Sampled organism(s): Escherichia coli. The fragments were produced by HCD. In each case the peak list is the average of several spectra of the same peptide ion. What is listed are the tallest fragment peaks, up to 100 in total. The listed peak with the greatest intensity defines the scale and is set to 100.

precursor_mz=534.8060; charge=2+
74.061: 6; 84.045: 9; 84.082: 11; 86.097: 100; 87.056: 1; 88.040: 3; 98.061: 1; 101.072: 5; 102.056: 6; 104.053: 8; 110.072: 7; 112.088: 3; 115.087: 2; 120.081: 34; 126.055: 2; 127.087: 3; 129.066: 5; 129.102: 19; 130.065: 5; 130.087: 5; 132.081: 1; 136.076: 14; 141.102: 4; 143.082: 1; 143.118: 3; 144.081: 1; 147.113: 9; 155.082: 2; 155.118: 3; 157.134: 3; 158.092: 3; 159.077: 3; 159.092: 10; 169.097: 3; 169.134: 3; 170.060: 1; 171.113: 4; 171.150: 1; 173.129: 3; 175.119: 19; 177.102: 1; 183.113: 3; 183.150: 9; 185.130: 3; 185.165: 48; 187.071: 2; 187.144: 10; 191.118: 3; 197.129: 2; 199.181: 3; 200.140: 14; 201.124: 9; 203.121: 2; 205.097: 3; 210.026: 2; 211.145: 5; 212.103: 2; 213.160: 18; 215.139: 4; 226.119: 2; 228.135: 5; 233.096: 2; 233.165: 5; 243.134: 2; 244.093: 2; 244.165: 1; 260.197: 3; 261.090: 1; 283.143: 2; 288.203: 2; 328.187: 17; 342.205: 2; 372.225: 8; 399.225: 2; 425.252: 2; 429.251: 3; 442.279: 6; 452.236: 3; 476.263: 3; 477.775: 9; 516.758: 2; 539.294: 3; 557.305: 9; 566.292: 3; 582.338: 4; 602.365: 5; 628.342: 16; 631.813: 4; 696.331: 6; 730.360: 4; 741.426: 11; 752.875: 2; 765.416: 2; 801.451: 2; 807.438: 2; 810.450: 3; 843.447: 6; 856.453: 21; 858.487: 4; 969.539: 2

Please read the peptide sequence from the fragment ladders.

The neutral mass calculated from the precursor m/z 534.8060 and charge 2+ is 1067.597 Da.

From the C-terminus, the y series, with water plus one proton (19.018) as its origin:
y1 175.119: +156.101 = R
y? 442.279: +267.160 = a gap (residues unknown)
y? 557.305: +115.026 = tentatively D
y? 628.342: +71.037 = A
y? 741.426: +113.084 = L/I
y? 856.453: +115.027 = D
y? 969.539: +113.086 = L/I
Last y -> MH+ (whole peptide): 99.07 = V

Series: b; read from: N-terminus; start: a proton (1.007):
b2 213.160: +212.153 = a gap (could be L/I + V, in either order)
b3 328.187: +115.027 = D

What the steps support is VLDLA[115.026][267.160]R; they leave the rest open. L stands for leucine or isoleucine, which have the same mass.

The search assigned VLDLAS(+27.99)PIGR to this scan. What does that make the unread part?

Gap 115.026 -> S(+27.99) (115.027)
Gap 267.160 -> PIG (267.158)
The whole peptide comes to 1067.598 Da, against 1067.597 measured.

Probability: 0.99
Assigned peaks:
ion	m/z
y1	175.119
y4	442.279
y5	557.305
y6	628.342
y7	741.426
y8	856.453
y9	969.539
b2	213.160
b3	328.187
y1-NH3	158.092
y4-NH3	425.252
y5-H2O	539.294
y9-H2O(2+)	476.263
a2	185.165
int(IG-CO)	143.118
int(LA-CO)	157.134
int(AS(+27.99)-CO)	159.077
int(IG)	171.113
int(PI-CO)	183.150
int(LA)	185.130
int(AS(+27.99))	187.071
int(PI)	211.145
int(LDL)	342.205
imm L/I	86.097
imm D	88.040
imm R-NH3	112.088